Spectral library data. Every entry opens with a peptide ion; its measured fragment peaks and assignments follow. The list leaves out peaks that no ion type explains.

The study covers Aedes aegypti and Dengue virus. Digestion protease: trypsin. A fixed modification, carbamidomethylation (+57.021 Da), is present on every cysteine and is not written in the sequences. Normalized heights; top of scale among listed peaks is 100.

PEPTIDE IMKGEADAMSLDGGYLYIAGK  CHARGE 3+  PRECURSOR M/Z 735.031
1056.531:100% y10; 275.170:88% y3; 941.506:78% y9; 816.390:73% b8; 551.318:63% y5
388.254:58% y4; 204.134:56% y2; 664.401:47% y6; 1016.452:33% b10-H2O; 745.351:31% b7
217.136:28% a2; 947.435:27% b9; 1034.458:27% b10; 884.485:24% y8; 278.113:24% GGY internal
ID confidence: near certain